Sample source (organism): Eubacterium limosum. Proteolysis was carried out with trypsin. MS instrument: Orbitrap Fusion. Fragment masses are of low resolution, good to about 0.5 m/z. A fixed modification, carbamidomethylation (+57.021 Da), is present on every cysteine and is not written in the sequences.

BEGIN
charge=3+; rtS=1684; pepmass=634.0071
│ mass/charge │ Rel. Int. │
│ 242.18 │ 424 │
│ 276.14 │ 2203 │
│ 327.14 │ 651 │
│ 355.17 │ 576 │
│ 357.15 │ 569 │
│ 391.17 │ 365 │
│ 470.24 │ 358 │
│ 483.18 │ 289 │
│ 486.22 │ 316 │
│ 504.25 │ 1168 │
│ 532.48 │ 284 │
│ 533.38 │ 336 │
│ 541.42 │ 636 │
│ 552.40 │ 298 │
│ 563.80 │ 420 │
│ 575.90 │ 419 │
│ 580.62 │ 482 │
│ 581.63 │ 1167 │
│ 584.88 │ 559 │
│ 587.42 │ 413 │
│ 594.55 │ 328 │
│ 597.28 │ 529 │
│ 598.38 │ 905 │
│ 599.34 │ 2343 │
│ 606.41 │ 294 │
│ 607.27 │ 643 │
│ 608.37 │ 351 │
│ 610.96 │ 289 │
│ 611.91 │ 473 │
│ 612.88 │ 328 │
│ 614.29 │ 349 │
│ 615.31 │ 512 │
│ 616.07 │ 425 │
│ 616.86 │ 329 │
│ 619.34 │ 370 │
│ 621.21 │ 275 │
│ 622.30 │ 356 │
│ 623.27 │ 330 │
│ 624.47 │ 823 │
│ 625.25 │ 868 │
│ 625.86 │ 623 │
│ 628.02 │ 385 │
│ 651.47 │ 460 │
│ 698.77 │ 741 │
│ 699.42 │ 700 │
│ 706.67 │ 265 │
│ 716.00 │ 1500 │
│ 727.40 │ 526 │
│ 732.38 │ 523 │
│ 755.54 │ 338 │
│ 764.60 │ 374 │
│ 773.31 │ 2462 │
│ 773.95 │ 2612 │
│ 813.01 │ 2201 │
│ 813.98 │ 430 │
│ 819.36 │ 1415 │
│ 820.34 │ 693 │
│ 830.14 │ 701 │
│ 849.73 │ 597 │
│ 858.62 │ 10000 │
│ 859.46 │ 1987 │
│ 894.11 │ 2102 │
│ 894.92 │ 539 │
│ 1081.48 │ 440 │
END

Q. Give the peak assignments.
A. y2 +TR = 276.14; y3 +D = 391.17; y4 +I = 504.25; y6 +VE = 732.38; y7 +S = 819.36; y11 2+ = 587.42; y12 2+ +K = 651.47; y13 2+ +E = 716.00; y14 2+ +D = 773.31; y16 2+ +GL = 858.62; y17 2+ +A = 894.11; b3 +IAG = 242.18; b4 +L = 355.17; b5 +D = 470.24; b6 +E = 599.34; b7 +K = 727.40; b11 = 1081.48; b11 2+ = 541.42; b12 2+ +S = 584.88; b15 2+ +VEI = 755.54; b16 2+ +D = 813.01; y4-H2O = 486.22; y5-H2O = 615.31; b13-H2O 2+ = 625.25; y7 isotope = 820.34

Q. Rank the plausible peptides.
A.
  IAGLDEKPGTVSVEIDTR 99%

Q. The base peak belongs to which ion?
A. Peak m/z 858.62 -> y16 2+: the last 16 residues (GLDEKPGTVSVEIDTR), charge 2+.

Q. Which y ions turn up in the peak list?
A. y2, y3, y4, y6, y7, y11, y12, y13, y14, y16 and y17.

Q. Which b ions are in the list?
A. b3, b4, b5, b6, b7, b11, b12, b15 and b16.

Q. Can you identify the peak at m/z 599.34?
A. m/z 599.34 is identified as b6, representing the first 6 residues (IAGLDE), charge 1+.